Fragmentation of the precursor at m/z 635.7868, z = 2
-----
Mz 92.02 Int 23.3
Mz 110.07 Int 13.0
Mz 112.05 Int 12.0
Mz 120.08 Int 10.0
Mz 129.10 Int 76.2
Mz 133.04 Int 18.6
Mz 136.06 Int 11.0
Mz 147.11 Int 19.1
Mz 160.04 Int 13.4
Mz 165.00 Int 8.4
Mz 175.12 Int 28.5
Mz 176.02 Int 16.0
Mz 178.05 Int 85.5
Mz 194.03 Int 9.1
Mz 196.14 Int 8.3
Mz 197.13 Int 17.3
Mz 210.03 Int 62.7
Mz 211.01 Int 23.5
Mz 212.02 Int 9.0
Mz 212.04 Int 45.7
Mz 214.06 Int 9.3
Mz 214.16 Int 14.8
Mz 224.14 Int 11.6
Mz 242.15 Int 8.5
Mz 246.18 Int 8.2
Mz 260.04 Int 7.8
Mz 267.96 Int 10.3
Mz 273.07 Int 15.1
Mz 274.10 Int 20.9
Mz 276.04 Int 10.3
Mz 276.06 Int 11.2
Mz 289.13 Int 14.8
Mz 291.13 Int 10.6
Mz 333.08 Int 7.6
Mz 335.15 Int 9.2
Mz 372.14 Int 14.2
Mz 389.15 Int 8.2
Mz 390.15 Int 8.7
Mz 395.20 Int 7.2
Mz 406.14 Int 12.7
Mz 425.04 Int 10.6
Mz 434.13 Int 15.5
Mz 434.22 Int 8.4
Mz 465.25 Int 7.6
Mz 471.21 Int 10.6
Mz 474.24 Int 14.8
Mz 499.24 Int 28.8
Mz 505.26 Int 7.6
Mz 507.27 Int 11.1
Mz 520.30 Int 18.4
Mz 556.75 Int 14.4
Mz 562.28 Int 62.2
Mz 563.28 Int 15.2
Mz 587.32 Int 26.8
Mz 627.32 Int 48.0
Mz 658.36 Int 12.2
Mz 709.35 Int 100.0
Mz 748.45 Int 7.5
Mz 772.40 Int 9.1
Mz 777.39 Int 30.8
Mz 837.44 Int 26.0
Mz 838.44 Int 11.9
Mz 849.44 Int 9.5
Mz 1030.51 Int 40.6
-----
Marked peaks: {"120.08": "imm(F)", "133.04": "imm(C(cam))", "175.12": "y1", "274.10": "b3", "333.08": "internal GDC[Carbamidomethyl]", "335.15": "y2", "406.14": "a4", "434.13": "b4", "434.22": "y3", "499.24": "y8 2+", "505.26": "y4", "556.75": "y9 2+", "562.28": "y5", "709.35": "y6", "837.44": "y7"}
Peptide call: TGDC[Carbamidomethyl]KFGAVC[Carbamidomethyl]R (prob. 99%)
Elemental formula: C51H83N17O17S2
Monoisotopic mass: 1269.5594 Da
Mass error: -0.3 ppm
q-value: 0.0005
Residues whose order the peaks leave open: T1-G2
Another precursor seems to contribute: QLGSNNALNNAR [z=2] - b2 242.15, y4 474.24, y5 587.32, y6 658.36, y7 772.40, y10 1030.51

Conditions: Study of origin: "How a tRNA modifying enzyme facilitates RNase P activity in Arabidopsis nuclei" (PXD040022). The sample originates from Nicotiana benthamiana. The proteins underwent trypsin digestion. Instrument: Q Exactive.